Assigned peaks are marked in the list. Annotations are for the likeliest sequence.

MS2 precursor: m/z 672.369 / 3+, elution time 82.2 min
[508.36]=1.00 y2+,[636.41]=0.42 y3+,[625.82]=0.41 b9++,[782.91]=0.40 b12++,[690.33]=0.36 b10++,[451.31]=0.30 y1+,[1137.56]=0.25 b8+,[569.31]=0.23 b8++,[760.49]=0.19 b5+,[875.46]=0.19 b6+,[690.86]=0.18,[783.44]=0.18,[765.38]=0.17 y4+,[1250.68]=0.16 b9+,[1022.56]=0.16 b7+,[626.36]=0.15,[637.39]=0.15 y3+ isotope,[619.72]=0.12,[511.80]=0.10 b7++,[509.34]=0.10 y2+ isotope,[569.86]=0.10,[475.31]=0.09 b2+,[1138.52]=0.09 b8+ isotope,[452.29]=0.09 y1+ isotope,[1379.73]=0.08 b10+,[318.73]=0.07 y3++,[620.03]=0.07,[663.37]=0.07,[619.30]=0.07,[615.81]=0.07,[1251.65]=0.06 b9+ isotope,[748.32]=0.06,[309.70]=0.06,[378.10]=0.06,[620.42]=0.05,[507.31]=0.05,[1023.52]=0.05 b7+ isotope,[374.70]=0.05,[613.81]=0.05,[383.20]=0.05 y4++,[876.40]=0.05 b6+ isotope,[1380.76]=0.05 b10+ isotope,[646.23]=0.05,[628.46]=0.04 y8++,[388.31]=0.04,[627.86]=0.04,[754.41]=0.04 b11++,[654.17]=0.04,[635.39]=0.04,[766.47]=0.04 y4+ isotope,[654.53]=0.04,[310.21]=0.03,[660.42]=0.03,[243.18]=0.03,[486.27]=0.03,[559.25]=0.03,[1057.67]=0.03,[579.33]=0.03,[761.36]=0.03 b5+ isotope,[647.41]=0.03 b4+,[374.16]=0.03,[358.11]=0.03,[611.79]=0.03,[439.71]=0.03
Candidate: [TMTpro]-AVDGLDFDLEQGK[TMTpro] (confidence 99%)
Modified residues: a TMTpro tag on the N-terminus and a TMTpro tag on K13 | Elemental formula: C77[13C]14H145N17[15N]4O29 | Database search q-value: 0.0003 | Source protein: Oligopeptide transport system permease protein OppB (KY5_5220c, A0A291QFA4) | Position in protein: 24-36 | Protein's organism: Streptomyces formicae | Measured neutral mass: 2014.085 Da | Order taken from the database: A1-V2, D3-G4

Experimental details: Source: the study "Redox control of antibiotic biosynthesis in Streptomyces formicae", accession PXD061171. The sample was obtained from Streptomyces formicae. The sample: material: whole-cell biomass; medium: SFM agar; time: 5 days growth. Proteins were subjected to digestion with trypsin. Acquisition: CID on Orbitrap Eclipse. Fragment masses are of low resolution, good to about 0.5 m/z.